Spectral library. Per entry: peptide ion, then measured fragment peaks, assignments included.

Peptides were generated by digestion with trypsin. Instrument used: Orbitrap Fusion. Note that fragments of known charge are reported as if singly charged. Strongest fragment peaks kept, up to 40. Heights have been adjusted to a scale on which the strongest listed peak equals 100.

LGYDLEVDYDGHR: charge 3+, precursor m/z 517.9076
#1 102.056|9 = E immonium
#2 103.022|15
#3 103.039|14
#4 115.022|12
#5 120.081|16
#6 129.102|16
#7 136.076|100 = Y immonium
#8 143.118|10 = a(2)
#9 147.113|11
#10 160.043|20
#11 171.113|12 = b(2)
#12 175.119|30 = y(1)
#13 176.019|12
#14 178.053|97
#15 185.165|19
#16 187.108|10
#17 193.097|15
#18 201.124|31
#19 205.035|13
#20 210.025|42
#21 215.139|10
#22 216.134|13
#23 220.063|10
#24 221.091|13
#25 221.317|13
#26 223.045|9
#27 229.119|13
#28 243.132|12
#29 251.102|13
#30 262.057|10
#31 279.099|16
#32 294.028|8
#33 336.117|30 = internal-GYD
#34 369.200|38 = y(3)
#35 449.202|12 = b(4)
#36 484.226|13 = y(4)
#37 647.288|23 = y(5)
#38 762.313|36 = y(6)
#39 821.453|9
#40 861.382|41 = y(7)
Reliability: 99%

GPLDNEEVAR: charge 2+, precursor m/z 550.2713
#1 110.071|52
#2 112.087|19 = R-NH3 immonium
#3 120.081|49
#4 127.087|86 = a(2)
#5 129.102|26
#6 130.086|12
#7 136.075|15
#8 147.113|18
#9 149.045|17
#10 155.081|100 = b(2)
#11 156.076|9
#12 157.062|8
#13 167.056|18
#14 175.119|62 = y(1)
#15 176.020|18
#16 178.053|44
#17 183.150|12
#18 185.140|13
#19 221.085|46
#20 221.745|22
#21 225.043|35
#22 229.128|30 = y(2)-NH3
#23 239.094|72
#24 244.092|12 = internal-NE
#25 246.156|16 = y(2)
#26 262.151|41
#27 295.103|15
#28 299.062|11
#29 326.170|7 = internal-PLD
#30 331.171|14
#31 377.181|21
#32 435.272|18
#33 460.685|15
#34 474.267|18 = y(4)
#35 533.271|13
#36 603.304|14 = y(5)
#37 635.292|11
#38 717.349|34 = y(6)
#39 832.376|91 = y(7)
#40 945.458|44 = y(8)
Reliability: 99%

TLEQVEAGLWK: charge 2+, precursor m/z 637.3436
#1 101.072|8 = Q immonium
#2 102.056|8 = E immonium
#3 110.072|7
#4 120.081|31
#5 129.066|5 = internal-AG
#6 129.102|19 = y(1)-H2O
#7 130.086|10 = y(1)-NH3
#8 133.043|14
#9 136.076|19
#10 143.118|8 = internal-GL-CO
#11 147.112|25 = y(1)
#12 159.092|18 = W immonium
#13 159.113|9
#14 160.043|5
#15 161.038|4
#16 171.113|4 = internal-GL
#17 175.119|6
#18 178.052|7
#19 178.067|4
#20 187.144|100 = a(2)
#21 201.123|14 = internal-VE-CO
#22 210.025|8
#23 212.103|5
#24 215.139|33 = b(2)
#25 220.472|15
#26 229.120|11 = internal-VE
#27 240.097|14 = internal-EQ-H2O
#28 243.135|5 = internal-LE
#29 258.110|7 = internal-EQ
#30 294.183|41
#31 333.192|13 = y(2)
#32 344.145|29
#33 383.176|6
#34 409.211|24
#35 463.216|5
#36 574.334|8 = y(5)
#37 703.378|14 = y(6)
#38 791.365|6
#39 802.447|23 = y(7)
#40 1059.533|12 = y(9)
Reliability: 99%

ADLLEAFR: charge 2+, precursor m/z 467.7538
#1 110.071|2
#2 114.092|8
#3 120.081|34 = F immonium
#4 129.102|2
#5 141.066|2
#6 143.118|4
#7 147.112|3
#8 159.113|100
#9 175.119|4 = y(1)
#10 178.053|1
#11 187.071|3 = b(2)
#12 187.108|19
#13 199.179|2
#14 210.025|2
#15 213.124|1
#16 217.134|3
#17 220.380|3
#18 226.154|2
#19 233.165|18
#20 244.166|15
#21 245.129|6
#22 261.159|10
#23 263.138|2
#24 300.155|3 = b(3)
#25 323.206|3
#26 334.176|3
#27 341.218|70
#28 367.233|2
#29 386.206|1
#30 393.222|4 = y(3)
#31 408.227|1
#32 488.287|23
#33 522.267|11 = y(4)
#34 601.369|3
#35 635.351|11 = y(5)
#36 748.438|22 = y(6)
Reliability: 99%